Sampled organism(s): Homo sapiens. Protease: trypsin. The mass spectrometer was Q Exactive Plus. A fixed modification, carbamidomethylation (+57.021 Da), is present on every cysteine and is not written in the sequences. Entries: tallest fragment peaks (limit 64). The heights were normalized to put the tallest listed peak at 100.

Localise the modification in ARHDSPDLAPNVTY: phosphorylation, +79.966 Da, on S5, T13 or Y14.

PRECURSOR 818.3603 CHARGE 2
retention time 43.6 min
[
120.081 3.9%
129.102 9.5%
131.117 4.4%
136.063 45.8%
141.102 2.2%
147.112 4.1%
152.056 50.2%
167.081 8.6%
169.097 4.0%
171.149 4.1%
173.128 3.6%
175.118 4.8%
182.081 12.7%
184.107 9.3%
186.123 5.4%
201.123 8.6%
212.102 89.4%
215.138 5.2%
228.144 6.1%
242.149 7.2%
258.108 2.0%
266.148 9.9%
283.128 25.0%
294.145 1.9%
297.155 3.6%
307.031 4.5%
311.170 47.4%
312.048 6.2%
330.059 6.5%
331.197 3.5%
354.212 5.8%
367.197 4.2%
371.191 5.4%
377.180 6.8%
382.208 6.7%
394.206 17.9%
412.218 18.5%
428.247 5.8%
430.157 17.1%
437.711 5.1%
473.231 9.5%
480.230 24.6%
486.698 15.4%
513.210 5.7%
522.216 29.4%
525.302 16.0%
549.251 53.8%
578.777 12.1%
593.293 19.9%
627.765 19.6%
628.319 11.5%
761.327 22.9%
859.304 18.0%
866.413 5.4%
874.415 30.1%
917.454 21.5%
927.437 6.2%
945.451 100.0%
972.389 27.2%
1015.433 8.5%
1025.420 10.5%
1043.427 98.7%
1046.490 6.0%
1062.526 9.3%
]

S5, not T13, is consistent with y2 at 283.128, b9++ at 522.216 and b9 at 1043.427. y2 at 283.128, b9++ at 522.216 and b9 at 1043.427 can be explained by S5 but not by Y14. The site is S5, that is, ARHDS[Phospho]PDLAPNVTY.

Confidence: confident, 99%
Assigned peaks: y1 (182.081); y2 (283.128); y5 (593.293); b2 (228.144); b4 (480.230); b7 (859.304); b7++ (430.157); b8 (972.389); b8++ (486.698); b9 (1043.427); b9++ (522.216); b11++ (627.765); b5-H3PO4 (549.251); b7-H3PO4 (761.327); b8-H3PO4 (874.415); b8-H3PO4++ (437.711); b9-H3PO4 (945.451); b9-H2O (1025.420); b9-H3PO4++ (473.231); b9-H2O++ (513.210); b11-H3PO4++ (578.777); a9 (1015.433); int(AP-CO) (141.102); int(AP) (169.097); int(VT-CO) (173.128); int(PN-CO) (184.107); int(VT) (201.123); int(PN) (212.102); int(PNV) (311.170); int(APNV) (382.208); int(PNVT) (412.218)